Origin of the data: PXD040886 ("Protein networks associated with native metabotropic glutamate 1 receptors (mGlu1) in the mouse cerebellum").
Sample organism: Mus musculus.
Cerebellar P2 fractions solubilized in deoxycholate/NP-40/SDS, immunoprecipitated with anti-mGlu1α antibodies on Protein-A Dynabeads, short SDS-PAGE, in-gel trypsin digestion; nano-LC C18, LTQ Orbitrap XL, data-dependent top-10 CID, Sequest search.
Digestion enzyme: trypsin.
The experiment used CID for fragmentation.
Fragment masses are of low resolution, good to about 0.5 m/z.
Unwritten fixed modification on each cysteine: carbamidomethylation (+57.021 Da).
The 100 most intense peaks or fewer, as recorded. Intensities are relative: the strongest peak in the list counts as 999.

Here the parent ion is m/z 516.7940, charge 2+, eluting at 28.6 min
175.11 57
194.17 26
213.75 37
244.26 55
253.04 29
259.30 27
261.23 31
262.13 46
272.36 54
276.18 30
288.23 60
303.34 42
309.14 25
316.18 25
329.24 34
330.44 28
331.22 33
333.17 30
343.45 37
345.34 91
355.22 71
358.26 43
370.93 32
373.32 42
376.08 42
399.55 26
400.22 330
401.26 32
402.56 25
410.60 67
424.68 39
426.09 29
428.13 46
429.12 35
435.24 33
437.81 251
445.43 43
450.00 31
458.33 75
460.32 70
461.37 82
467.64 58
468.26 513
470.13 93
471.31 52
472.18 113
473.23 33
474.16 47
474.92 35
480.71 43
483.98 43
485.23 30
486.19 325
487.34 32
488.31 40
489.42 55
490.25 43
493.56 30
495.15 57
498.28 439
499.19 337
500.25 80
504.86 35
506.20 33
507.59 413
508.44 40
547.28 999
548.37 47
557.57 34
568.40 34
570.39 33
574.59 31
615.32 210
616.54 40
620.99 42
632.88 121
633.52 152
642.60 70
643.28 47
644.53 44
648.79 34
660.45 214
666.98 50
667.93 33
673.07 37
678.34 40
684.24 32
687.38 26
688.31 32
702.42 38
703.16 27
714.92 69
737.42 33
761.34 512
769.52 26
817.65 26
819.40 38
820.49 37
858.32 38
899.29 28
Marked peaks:
175.11	y1
400.22	y3
547.28	y4
660.45	y5
761.34	y6
437.81	y7++
373.32	b4
486.19	b5
633.52	b6
355.22	b4-H2O
468.26	b5-H2O
615.32	b6-H2O
345.34	a4
507.59	precursor-H2O++
401.26	y3 isotope
487.34	b5 isotope
548.37	y4 isotope
Peptide call: SAITIFPQR
Reliability: confident
Monoisotopic mass: 1031.5764 Da; Precursor error: -2.8 ppm; Cleavages seen: 6 of 8; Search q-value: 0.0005; Observed mass: 1031.573 Da